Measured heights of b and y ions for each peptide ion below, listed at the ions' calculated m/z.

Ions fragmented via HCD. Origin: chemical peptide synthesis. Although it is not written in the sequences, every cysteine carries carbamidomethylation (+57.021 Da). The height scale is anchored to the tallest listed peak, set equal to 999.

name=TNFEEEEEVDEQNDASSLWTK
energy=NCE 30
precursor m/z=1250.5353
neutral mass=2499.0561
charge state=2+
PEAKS
  peak 216.10 999 <b2>
  peak 248.16 637 <y2>
  peak 363.17 429 <b3>
  peak 434.24 965 <y3>
  peak 492.21 224 <b4>
  peak 547.32 178 <y4>
  peak 621.25 188 <b5>
  peak 634.36 141 <y5>
  peak 721.39 580 <y6>
  peak 750.29 146 <b6>
  peak 792.43 485 <y7>
  peak 1008.38 225 <b8>
  peak 1021.49 214 <y9>
  peak 1278.60 187 <y11>
  peak 1393.62 971 <y12>
  peak 1492.69 216 <y13>
  peak 1621.73 227 <y14>
$$$$

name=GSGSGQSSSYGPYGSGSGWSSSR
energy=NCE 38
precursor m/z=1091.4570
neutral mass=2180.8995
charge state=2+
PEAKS
  peak 145.06 197 <b2>
  peak 175.12 282 <y1>
  peak 202.08 63 <b3>
  peak 262.15 147 <y2>
  peak 289.11 114 <b4>
  peak 346.14 54 <b5>
  peak 349.18 185 <y3>
  peak 436.22 324 <y4>
  peak 474.19 73 <b6>
  peak 561.23 42 <b7>
  peak 622.29 82 <y5>
  peak 679.32 224 <y6>
  peak 766.35 126 <y7>
  peak 823.37 376 <y8>
  peak 910.40 279 <y9>
  peak 967.42 539 <y10>
  peak 1130.49 96 <y11>
  peak 1227.54 523 <y12>
  peak 1284.56 999 <y13>
  peak 1447.62 297 <y14>
  peak 1534.66 217 <y15>
  peak 1621.69 129 <y16>
  peak 1708.72 161 <y17>
$$$$

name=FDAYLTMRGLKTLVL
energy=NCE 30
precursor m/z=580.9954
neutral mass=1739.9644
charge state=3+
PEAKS
  peak 132.10 187 <y1>
  peak 231.17 198 <y2>
  peak 263.10 999 <b2>
  peak 334.14 331 <b3>
  peak 344.25 19 <y3>
  peak 497.20 29 <b4>
  peak 566.35 200 <y10 2+>
  peak 573.40 26 <y5>
  peak 622.89 345 <y11 2+>
  peak 704.42 320 <y12 2+>
  peak 739.94 775 <y13 2+>
  peak 755.91 27 <b13 2+>
  peak 797.46 549 <y14 2+>
  peak 805.44 26 <b14 2+>
  peak 1131.69 32 <y10>
$$$$

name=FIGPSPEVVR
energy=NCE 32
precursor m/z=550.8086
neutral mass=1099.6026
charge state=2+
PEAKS
  peak 175.12 34 <y1>
  peak 261.16 115 <b2>
  peak 274.19 14 <y2>
  peak 300.18 119 <y5 2+>
  peak 318.18 35 <b3>
  peak 343.70 22 <y6 2+>
  peak 373.26 36 <y3>
  peak 392.22 86 <y7 2+>
  peak 420.73 46 <y8 2+>
  peak 477.27 6 <y9 2+>
  peak 502.30 21 <y4>
  peak 599.35 260 <y5>
  peak 686.38 119 <y6>
  peak 783.44 150 <y7>
  peak 840.46 999 <y8>
  peak 953.54 23 <y9>
$$$$

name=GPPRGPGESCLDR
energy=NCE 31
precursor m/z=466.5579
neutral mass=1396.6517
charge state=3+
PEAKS
  peak 155.08 87 <b2>
  peak 175.12 100 <y1>
  peak 204.62 5 <b4 2+>
  peak 282.13 11 <y4 2+>
  peak 290.15 22 <y2>
  peak 310.17 4 <b7 2+>
  peak 325.65 10 <y5 2+>
  peak 374.69 11 <b8 2+>
  peak 403.23 61 <y3>
  peak 408.24 9 <b4>
  peak 418.21 6 <b9 2+>
  peak 465.26 16 <b5>
  peak 563.26 52 <y4>
  peak 573.77 23 <y10 2+>
  peak 619.33 13 <b7>
  peak 622.30 999 <y11 2+>
  peak 650.29 85 <y5>
  peak 670.82 7 <y12 2+>
  peak 748.37 28 <b8>
  peak 779.34 7 <y6>
  peak 835.41 5 <b9>
  peak 836.36 18 <y7>
  peak 933.41 7 <y8>
  peak 990.43 31 <y9>
$$$$

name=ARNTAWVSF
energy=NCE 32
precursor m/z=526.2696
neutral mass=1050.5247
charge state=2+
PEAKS
  peak 166.09 776 <y1>
  peak 228.15 14 <b2>
  peak 253.12 858 <y2>
  peak 257.64 7 <b5 2+>
  peak 342.19 12 <b3>
  peak 350.68 91 <b6 2+>
  peak 352.19 18 <y3>
  peak 400.21 24 <b7 2+>
  peak 443.24 45 <b4>
  peak 443.73 37 <b8 2+>
  peak 514.27 355 <b5>
  peak 538.27 6 <y4>
  peak 700.35 999 <b6>
  peak 799.42 732 <b7>
  peak 886.45 213 <b8>
$$$$

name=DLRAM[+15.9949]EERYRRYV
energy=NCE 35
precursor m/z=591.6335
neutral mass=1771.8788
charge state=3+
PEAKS
  peak 118.09 347 <y1>
  peak 219.13 81 <y3 2+>
  peak 229.12 375 <b2>
  peak 281.15 136 <y2>
  peak 385.22 339 <b3>
  peak 437.25 253 <y3>
  peak 456.76 447 <y6 2+>
  peak 521.28 999 <y7 2+>
  peak 585.80 166 <y8 2+>
  peak 732.33 145 <b6>
  peak 756.42 193 <y5>
$$$$

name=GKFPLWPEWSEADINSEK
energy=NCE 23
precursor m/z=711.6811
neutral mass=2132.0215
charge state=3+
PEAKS
  peak 147.11 17 <y1>
  peak 186.12 102 <b2>
  peak 333.19 55 <b3>
  peak 363.19 38 <y3>
  peak 365.21 15 <b6 2+>
  peak 388.69 26 <y7 2+>
  peak 413.73 36 <b7 2+>
  peak 430.24 6 <b4>
  peak 453.21 18 <y8 2+>
  peak 477.23 79 <y4>
  peak 478.26 71 <b8 2+>
  peak 496.73 85 <y9 2+>
  peak 543.33 118 <b5>
  peak 571.30 130 <b9 2+>
  peak 589.77 132 <y10 2+>
  peak 614.81 96 <b10 2+>
  peak 679.33 98 <b11 2+>
  peak 702.82 999 <y12 2+>
  peak 705.34 273 <y6>
  peak 714.85 78 <b12 2+>
  peak 729.41 549 <b6>
  peak 772.36 26 <b13 2+>
  peak 776.38 360 <y7>
  peak 795.86 176 <y13 2+>
  peak 828.91 17 <b14 2+>
  peak 885.93 8 <b15 2+>
  peak 900.93 90 <y15 2+>
  peak 905.42 199 <y8>
  peak 955.50 173 <b8>
  peak 974.46 121 <y16 2+>
  peak 992.45 296 <y9>
  peak 993.97 22 <b17 2+>
  peak 1141.58 59 <b9>
  peak 1178.53 100 <y10>
  peak 1228.61 27 <b10>
  peak 1307.57 24 <y11>
  peak 1404.63 27 <y12>
$$$$

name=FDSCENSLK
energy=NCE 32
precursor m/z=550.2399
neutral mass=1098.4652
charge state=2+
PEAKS
  peak 147.11 158 <y1>
  peak 260.20 73 <y2>
  peak 263.10 510 <b2>
  peak 347.23 153 <y3>
  peak 350.13 53 <b3>
  peak 375.68 48 <y6 2+>
  peak 419.19 46 <y7 2+>
  peak 461.27 197 <y4>
  peak 476.71 3 <y8 2+>
  peak 590.31 264 <y5>
  peak 639.21 8 <b5>
  peak 750.35 236 <y6>
  peak 753.25 8 <b6>
  peak 837.38 999 <y7>
  peak 952.40 604 <y8>
$$$$